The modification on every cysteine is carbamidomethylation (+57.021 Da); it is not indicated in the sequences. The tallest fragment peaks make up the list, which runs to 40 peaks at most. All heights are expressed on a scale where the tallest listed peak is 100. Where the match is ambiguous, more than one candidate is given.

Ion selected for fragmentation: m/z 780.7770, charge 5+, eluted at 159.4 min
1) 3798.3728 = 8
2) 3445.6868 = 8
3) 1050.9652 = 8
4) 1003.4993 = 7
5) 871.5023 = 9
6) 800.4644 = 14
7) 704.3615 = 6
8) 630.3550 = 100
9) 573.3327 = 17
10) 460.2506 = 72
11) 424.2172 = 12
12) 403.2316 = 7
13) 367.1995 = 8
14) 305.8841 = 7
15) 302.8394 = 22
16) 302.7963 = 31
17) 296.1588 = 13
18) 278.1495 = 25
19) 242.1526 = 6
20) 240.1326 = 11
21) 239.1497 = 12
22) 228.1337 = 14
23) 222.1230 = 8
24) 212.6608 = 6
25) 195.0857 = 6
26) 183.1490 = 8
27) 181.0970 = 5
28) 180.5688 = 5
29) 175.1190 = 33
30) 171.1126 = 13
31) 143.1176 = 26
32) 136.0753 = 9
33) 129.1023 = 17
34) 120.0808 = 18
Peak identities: {"b2-H2O^2": 120.0808, "Y immonium": 136.0753, "internal GL-CO": 143.1176, "internal GL": 171.1126, "y1": 175.1190, "internal HG": 195.0857, "internal GLG": 228.1337, "b2-H2O": 239.1497, "b2-NH3": 240.1326, "internal PPT-H2O": 278.1495, "internal PPT": 296.1588, "internal PPTA": 367.1995, "y3": 403.2316, "internal PPTAG": 424.2172, "y4": 460.2506, "y5": 573.3327, "y6": 630.3550, "y8": 800.4644, "y9": 871.5023}
Peptide call: QKEAGDDEAMFFDHDYITALEHGLPPTAGLGIGIDR [60%]
Neutral mass: 3898.849 Da

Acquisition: Organisms in this study: Candida albicans and Proteus mirabilis HI4320. Conditions of this sample: strain: HI4320; medium: KBM cell culture medium; treatment: none (unconditioned medium); time: 5 h. For digestion, trypsin was used. Spectra from Q Exactive HF.